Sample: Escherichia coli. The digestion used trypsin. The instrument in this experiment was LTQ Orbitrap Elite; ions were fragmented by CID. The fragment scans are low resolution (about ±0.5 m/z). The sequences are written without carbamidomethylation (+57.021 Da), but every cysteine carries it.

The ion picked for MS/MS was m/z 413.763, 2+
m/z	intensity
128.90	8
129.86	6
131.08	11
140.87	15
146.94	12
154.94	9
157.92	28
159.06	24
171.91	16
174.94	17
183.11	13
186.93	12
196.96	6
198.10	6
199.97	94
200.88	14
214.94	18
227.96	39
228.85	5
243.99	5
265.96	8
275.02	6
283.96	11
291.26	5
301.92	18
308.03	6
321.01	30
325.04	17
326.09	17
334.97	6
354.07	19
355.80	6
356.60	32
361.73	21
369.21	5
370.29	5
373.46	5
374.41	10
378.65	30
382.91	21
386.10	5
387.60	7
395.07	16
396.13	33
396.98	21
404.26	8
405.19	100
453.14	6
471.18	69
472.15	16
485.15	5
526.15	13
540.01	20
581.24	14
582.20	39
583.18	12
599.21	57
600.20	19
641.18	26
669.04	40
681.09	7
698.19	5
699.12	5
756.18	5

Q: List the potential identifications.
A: NIQPVKK, probability 0.99

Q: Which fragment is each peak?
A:
199.97 a_2
471.18 y_4
599.21 y_5
227.96 b_2
356.60 y_6^2
600.20 y_5 M+1
472.15 y_4 M+1
146.94 y_1
128.90 y_1-18
275.02 y_2
453.14 b_4

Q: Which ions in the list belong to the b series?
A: b2 and b4.

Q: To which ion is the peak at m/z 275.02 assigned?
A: The peak at m/z 275.02 is y_2: the last 2 residues (KK), charge 1+.